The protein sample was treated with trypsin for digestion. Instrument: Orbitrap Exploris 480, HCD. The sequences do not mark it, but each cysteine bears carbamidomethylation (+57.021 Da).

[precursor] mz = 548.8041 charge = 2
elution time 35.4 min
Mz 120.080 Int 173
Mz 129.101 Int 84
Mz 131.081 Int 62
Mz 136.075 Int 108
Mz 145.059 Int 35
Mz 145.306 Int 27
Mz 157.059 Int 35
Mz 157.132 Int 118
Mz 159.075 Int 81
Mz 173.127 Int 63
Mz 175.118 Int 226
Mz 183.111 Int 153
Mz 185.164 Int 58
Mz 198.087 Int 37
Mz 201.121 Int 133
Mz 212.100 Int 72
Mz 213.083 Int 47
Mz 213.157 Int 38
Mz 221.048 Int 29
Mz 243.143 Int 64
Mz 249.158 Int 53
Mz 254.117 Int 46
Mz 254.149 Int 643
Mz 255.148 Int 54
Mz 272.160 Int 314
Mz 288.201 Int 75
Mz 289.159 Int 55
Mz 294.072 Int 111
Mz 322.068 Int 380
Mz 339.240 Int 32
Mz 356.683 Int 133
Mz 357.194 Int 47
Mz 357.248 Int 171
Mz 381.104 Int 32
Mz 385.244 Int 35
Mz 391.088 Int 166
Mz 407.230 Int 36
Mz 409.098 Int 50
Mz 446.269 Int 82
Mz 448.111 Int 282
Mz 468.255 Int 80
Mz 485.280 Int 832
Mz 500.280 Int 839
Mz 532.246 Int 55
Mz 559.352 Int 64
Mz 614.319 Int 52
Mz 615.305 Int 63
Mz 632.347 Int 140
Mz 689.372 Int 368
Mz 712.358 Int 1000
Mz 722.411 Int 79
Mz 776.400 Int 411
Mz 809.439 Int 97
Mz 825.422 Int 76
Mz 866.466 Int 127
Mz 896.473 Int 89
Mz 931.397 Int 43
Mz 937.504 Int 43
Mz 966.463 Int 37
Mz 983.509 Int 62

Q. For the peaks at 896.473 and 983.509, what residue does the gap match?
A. The step is 87.036; serine (S) has residue mass 87.032 and matches it.

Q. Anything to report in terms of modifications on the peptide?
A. None to report.

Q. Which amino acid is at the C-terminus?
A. Arginine [R].

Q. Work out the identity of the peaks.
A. 131.08: int. SA-CO | 159.08: int. SA | 173.13: a2 | 175.12: y1 | 183.11: b2-H2O | 201.12: b2 | 213.08: int. PD | 254.15: b3-H2O | 272.16: b3 | 356.68: y6^2+ | 357.25: a4 | 385.24: b4 | 500.28: y4 | 615.31: y5 | 712.36: y6 | 896.47: y8 | 983.51: y9

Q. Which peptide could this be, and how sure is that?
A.
#1 LSAIPDPVER | 0.99

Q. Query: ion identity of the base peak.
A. That peak, m/z 712.358, is y6: the last 6 residues (PDPVER), charge 1+.

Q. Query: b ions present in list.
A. b2, b3 and b4.